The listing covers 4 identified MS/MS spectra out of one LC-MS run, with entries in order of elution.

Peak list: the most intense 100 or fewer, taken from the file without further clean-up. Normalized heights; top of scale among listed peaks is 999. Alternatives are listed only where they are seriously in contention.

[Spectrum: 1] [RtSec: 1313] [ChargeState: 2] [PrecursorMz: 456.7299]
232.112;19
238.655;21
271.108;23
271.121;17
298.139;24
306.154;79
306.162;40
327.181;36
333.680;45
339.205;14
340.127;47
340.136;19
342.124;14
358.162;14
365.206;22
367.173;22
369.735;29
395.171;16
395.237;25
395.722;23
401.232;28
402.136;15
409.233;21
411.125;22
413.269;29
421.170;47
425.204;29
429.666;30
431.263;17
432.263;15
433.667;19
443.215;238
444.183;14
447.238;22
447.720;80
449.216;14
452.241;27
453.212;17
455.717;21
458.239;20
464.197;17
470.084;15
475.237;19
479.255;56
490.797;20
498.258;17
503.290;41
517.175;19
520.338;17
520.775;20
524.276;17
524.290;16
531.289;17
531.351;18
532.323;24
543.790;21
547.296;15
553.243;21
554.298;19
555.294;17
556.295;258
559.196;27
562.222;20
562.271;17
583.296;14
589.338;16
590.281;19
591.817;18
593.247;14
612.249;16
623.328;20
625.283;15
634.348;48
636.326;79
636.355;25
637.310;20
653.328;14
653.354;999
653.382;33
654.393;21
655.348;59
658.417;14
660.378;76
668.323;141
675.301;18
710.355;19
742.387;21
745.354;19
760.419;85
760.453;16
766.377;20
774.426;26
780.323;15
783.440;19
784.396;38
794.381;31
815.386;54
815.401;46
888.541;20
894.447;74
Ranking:
  QMPLHMR (prob. 98%)
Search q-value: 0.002
Protein: Large ribosomal subunit protein uL15 (rplO, B8H4F3)
Species: Caulobacter vibrioides
Ions assigned: y2+ 306.162, y3+ 443.215, y4+ 556.295, y5+ 653.354, y5++ 327.181, y6+ 784.396, y3-H2O+ 425.204, y5-NH3+ 636.326, b3-NH3+ 340.136, b4-H2O+ 452.241, b4-NH3+ 453.212, b5-NH3+ 590.281, a2+ 232.112, prec-H2O++ 447.720

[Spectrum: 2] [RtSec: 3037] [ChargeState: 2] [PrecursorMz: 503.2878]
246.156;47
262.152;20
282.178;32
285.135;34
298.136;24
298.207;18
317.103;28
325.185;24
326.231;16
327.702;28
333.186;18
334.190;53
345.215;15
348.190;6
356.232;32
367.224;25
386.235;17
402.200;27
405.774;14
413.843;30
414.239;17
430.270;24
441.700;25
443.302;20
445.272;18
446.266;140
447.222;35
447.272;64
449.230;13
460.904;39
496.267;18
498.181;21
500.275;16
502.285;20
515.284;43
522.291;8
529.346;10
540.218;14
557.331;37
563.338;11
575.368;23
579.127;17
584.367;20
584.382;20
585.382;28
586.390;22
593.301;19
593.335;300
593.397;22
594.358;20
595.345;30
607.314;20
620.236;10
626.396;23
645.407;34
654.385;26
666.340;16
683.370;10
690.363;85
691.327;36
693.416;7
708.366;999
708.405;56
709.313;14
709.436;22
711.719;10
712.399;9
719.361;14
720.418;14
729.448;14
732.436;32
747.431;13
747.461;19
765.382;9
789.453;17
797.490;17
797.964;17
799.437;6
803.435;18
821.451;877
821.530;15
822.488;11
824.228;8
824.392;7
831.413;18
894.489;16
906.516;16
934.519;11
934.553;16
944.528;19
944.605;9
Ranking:
  ALLDFLSAR (prob. 99%)
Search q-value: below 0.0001
Protein: Lipid-A-disaccharide synthase (lpxB, A0A0H3C7X4)
Species: Caulobacter vibrioides
Ions assigned: y2+ 246.156, y3+ 333.186, y4+ 446.266, y5+ 593.335, y6+ 708.366, y7+ 821.451, y8+ 934.519, b3+ 298.207, y6-H2O+ 690.363, y6-NH3+ 691.327, y7-H2O+ 803.435, internal-FLS 348.190, y4+ isotope 447.272

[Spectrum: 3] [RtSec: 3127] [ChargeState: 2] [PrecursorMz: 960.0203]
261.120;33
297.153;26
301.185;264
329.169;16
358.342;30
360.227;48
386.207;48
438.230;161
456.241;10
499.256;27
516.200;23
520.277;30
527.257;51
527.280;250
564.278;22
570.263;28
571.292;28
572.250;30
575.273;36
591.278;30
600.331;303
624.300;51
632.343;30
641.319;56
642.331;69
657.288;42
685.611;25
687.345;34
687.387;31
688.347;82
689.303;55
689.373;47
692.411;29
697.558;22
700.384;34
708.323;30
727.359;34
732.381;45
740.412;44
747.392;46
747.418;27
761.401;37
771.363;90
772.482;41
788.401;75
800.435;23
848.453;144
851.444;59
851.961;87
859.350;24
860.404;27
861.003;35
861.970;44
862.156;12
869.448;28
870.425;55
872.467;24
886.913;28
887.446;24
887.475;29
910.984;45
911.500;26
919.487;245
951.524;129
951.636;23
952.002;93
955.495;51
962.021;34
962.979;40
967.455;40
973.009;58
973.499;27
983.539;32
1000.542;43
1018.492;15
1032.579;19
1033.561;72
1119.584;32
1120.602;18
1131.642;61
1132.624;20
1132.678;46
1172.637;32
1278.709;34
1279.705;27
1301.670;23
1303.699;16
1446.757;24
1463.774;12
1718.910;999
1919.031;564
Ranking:
  VTPSAANFVLATFPTTPGK (prob. 99%)
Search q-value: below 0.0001
Protein: Histidinol-phosphate aminotransferase 1 (hisC1, Q9A671)
Species: Caulobacter vibrioides
Ions assigned: y3+ 301.185, y6+ 600.331, y7+ 747.392, y8+ 848.453, y9+ 919.487, y10+ 1032.579, y11+ 1131.642, y12+ 1278.709, y14+ 1463.774, y17+ 1718.910, b5+ 456.241, b6+ 527.280, b7+ 641.319, b8+ 788.401, b9+ 887.475, b10+ 1000.542, b12+ 1172.637, y14-NH3+ 1446.757, y17-NH3++ 851.444, b5-H2O+ 438.230, b7-NH3+ 624.300, b8-NH3+ 771.363, b9-H2O+ 869.448, b9-NH3+ 870.425, b10-NH3+ 983.539, b13-H2O+ 1301.670, prec+ 1919.031, internal-FVL 360.227, y12+ isotope 1279.705

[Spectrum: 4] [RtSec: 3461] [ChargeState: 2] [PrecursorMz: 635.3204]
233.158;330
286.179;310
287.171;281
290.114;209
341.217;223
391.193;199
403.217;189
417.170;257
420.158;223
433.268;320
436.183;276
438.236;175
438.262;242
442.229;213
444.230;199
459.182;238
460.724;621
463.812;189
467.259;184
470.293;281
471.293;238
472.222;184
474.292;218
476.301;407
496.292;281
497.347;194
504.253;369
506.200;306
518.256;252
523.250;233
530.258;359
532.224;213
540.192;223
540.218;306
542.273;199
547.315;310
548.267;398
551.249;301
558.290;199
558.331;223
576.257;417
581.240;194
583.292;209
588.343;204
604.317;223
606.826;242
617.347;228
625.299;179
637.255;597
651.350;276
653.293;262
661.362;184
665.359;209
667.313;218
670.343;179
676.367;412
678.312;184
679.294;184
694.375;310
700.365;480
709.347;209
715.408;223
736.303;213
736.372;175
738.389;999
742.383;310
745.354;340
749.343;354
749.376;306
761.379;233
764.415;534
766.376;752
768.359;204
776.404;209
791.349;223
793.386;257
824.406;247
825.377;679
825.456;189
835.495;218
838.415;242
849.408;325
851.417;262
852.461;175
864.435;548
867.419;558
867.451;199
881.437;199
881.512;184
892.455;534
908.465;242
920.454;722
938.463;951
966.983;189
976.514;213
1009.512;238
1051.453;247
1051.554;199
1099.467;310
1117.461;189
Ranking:
  GLGYDFITALAE (prob. 99%)
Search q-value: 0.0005
Protein: GT1-family glycosyltransferase (CCNA_00469, A0A0H3C3T2)
Species: Caulobacter vibrioides
Ions assigned: y4+ 403.217, y6+ 617.347, y7+ 764.415, b4+ 391.193, b6+ 653.293, b7+ 766.376, b8+ 867.419, b9+ 938.463, b10+ 1051.554, b8-H2O+ 849.408, b9-H2O+ 920.454, a6+ 625.299

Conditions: The sample comes from Caulobacter vibrioides NA1000. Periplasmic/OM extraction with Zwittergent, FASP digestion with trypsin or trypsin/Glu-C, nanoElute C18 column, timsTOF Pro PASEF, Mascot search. Enzyme used for proteolysis: trypsin. Spectra from timsTOF Pro.